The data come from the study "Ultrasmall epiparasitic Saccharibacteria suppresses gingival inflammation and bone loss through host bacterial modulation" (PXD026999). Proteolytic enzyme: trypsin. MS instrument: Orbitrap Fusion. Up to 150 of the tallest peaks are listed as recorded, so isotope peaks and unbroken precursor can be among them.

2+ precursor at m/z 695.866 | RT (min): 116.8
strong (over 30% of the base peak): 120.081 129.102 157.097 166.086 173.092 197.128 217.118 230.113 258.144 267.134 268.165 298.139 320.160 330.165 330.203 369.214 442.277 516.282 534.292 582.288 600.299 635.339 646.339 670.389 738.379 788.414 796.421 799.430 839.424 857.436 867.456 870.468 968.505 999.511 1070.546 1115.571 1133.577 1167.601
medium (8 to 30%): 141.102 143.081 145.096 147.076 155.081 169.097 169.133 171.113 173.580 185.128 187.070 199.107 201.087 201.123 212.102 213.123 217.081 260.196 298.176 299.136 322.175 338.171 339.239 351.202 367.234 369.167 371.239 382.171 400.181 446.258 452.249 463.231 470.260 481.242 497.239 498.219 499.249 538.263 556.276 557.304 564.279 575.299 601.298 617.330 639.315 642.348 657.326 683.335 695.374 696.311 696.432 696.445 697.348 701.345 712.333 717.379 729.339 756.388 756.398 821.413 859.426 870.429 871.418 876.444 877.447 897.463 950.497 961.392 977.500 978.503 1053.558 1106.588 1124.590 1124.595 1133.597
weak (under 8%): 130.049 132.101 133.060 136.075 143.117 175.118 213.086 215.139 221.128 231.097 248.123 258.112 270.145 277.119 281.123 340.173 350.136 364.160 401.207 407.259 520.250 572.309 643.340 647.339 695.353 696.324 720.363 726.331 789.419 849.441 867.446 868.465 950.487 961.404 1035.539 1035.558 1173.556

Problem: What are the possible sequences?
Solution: GVTPGGSTVTPVATF [firm, 98%]

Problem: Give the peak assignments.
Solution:
imm F	120.081
a2	129.102
b2	157.097
y1	166.086
internal-PGG	212.102
b3	258.144
y2	267.134
internal-PVA	268.165
internal-VTP	298.176
internal-PGGS	299.136
y3-H2O	320.160
y3	338.171
internal-TPVA	369.214
internal-PGGST	400.181
internal-PGGSTV	499.249
y5-H2O	516.282
y5	534.292
b7-H2O	538.263
b7	556.276
y6-H2O	617.330
y6	635.339
b8-H2O	639.315
b8	657.326
b9-H2O	738.379
b9	756.388
b10-H2O	839.424
b10	857.436
b12-H2O	1035.539
b12	1053.558
b13-H2O	1106.588
y12-H2O	1115.571
b13	1124.595
y12	1133.577

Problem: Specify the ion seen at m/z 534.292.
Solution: Peak at m/z 534.292, assigned y5: the last 5 residues (PVATF), charge 1+.